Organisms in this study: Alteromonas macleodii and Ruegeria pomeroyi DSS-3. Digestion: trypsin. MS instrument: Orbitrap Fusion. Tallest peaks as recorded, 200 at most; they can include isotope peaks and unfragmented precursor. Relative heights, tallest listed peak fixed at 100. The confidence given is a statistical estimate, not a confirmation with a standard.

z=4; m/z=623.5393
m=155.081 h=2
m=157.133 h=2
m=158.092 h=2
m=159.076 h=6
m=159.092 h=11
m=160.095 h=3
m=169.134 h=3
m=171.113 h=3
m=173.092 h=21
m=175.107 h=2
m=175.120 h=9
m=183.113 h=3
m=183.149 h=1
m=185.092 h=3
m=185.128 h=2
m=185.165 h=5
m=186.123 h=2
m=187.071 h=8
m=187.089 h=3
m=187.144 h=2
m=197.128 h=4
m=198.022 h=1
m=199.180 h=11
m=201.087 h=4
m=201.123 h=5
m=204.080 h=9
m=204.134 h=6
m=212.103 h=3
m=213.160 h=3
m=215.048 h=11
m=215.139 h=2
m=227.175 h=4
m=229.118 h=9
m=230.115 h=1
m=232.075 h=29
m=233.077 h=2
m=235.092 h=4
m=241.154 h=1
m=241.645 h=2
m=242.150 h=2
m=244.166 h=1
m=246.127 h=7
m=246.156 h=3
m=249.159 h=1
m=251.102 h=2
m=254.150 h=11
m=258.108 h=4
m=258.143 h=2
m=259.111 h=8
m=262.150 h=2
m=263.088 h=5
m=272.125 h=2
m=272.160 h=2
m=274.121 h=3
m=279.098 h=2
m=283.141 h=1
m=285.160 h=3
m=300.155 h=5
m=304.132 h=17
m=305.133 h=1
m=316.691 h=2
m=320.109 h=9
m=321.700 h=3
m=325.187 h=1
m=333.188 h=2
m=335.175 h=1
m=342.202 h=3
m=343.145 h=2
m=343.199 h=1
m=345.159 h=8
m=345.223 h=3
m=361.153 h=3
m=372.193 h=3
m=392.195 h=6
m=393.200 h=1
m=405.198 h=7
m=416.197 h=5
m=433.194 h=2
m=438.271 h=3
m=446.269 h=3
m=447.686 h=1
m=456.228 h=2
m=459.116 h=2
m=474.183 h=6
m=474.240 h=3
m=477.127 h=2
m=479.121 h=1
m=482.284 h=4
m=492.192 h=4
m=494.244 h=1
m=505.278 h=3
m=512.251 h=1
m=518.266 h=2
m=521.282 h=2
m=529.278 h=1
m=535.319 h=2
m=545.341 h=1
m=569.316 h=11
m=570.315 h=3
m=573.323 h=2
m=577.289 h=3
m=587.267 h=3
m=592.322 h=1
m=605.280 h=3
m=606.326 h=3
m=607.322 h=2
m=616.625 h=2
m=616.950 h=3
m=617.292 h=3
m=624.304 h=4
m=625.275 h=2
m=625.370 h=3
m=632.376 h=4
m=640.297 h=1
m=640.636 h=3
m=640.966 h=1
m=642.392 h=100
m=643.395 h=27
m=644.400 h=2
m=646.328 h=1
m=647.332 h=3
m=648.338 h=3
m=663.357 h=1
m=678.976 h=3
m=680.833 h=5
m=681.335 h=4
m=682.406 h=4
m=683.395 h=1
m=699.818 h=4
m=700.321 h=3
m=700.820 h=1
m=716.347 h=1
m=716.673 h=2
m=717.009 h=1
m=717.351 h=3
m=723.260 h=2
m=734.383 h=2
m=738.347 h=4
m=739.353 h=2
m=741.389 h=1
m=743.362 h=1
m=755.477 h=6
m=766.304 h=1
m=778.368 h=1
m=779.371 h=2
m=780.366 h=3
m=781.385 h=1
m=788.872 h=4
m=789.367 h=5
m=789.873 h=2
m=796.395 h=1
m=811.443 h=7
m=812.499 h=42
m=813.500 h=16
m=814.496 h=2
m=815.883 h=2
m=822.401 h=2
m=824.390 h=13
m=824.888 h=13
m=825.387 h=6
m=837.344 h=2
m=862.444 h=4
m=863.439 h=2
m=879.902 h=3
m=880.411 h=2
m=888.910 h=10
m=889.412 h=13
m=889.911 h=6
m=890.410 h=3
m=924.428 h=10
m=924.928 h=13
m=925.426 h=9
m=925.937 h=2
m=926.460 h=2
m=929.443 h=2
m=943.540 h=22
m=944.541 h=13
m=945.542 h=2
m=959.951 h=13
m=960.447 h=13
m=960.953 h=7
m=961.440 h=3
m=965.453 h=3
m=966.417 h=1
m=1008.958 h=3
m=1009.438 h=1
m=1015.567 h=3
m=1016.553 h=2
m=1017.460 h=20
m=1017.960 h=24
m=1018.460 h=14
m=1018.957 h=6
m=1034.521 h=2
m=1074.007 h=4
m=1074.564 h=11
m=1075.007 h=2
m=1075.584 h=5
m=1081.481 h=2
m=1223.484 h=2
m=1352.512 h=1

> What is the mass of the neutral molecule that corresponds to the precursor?
Result 2490.128 Da; calc: (m/z − 1.00728) × 4.

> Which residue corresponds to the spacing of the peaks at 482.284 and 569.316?
The spacing comes out at 87.032. That corresponds to serine (S), residue mass 87.032.

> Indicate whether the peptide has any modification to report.
Yep: carbamidomethylation on C2.

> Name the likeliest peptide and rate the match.
AC(cam)LLDAAEATDRDYDEISHVAR 0.90

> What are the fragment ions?
158.092 = y(1)-NH3; 175.120 = y(1); 204.080 = a(2); 232.075 = b(2); 233.077 = b(2)+i; 241.645 = y(4)²⁺; 246.156 = y(2); 258.108 = internal DAA; 272.125 = internal AAE; 285.160 = y(5)²⁺; 300.155 = internal LDA; 333.188 = y(6)-NH3²⁺; 342.202 = internal LLD; 345.159 = b(3); 345.223 = y(3); 482.284 = y(4); 569.316 = y(5); 570.315 = y(5)+i; 616.625 = y(16)³⁺; 640.297 = y(17)³⁺; 680.833 = y(11)²⁺; 681.335 = y(11)²⁺+i; 738.347 = y(12)²⁺; 788.872 = y(13)²⁺; 789.367 = y(13)²⁺+i; 789.873 = y(13)²⁺+2i; 811.443 = y(7); 815.883 = y(14)-NH3²⁺; 824.390 = y(14)²⁺; 824.888 = y(14)²⁺+i; 825.387 = y(14)²⁺+2i; 879.902 = y(15)-H2O²⁺; 880.411 = y(15)-H2O²⁺+i; 888.910 = y(15)²⁺; 889.412 = y(15)²⁺+i; 889.911 = y(15)²⁺+2i; 890.410 = y(15)²⁺+3i; 924.428 = y(16)²⁺; 924.928 = y(16)²⁺+i; 925.426 = y(16)²⁺+2i; 926.460 = y(8); 959.951 = y(17)²⁺; 960.447 = y(17)²⁺+i; 960.953 = y(17)²⁺+2i; 1017.460 = y(18)²⁺; 1017.960 = y(18)²⁺+i; 1018.460 = y(18)²⁺+2i; 1018.957 = y(18)²⁺+3i; 1074.007 = y(19)²⁺

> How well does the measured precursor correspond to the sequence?
By calculation the m/z is 623.5434, which means an error of -6.6 ppm.